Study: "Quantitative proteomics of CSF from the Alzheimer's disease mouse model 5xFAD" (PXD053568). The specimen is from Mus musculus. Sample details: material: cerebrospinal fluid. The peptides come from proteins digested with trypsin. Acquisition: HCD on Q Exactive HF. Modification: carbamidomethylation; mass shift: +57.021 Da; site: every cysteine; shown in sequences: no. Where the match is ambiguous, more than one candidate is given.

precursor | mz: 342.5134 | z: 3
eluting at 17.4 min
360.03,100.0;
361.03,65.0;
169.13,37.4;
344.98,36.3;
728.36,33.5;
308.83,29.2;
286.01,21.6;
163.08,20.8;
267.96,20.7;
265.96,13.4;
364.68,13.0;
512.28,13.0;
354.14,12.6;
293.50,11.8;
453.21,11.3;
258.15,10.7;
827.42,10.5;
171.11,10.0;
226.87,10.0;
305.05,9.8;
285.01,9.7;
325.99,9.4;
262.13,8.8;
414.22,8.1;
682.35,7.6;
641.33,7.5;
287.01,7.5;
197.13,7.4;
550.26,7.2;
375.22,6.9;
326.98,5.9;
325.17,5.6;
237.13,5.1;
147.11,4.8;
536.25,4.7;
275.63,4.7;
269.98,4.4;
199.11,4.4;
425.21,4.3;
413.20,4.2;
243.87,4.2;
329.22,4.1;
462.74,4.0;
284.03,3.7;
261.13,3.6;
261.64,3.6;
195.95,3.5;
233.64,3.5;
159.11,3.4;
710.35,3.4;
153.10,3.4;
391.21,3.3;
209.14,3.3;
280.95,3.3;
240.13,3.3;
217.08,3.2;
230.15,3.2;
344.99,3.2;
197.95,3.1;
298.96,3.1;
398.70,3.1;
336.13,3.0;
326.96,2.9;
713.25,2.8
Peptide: TPVSEHLDK
Match probability: 0.99
Modifications: none; Molecular formula: C44H72N12O16; Precursor error: -0.5 ppm; Intensity explained: 21%; Backbone bonds with an ion: 7 of 8; Protein: Alpha-N-acetylgalactosaminide alpha-2,6-sialyltransferase 1 (St6galnac1, Q9QZ39); Observed mass: 1024.518 Da
Fragment matches: y1 (147.11), y3 (375.22), y4 (512.28), y5 (641.33), y6 (728.36), y6++ (364.68), y7 (827.42), y7++ (414.22), y8++ (462.74), y8+++ (308.83), b2 (199.11), y6-H2O (710.35), a2 (171.11)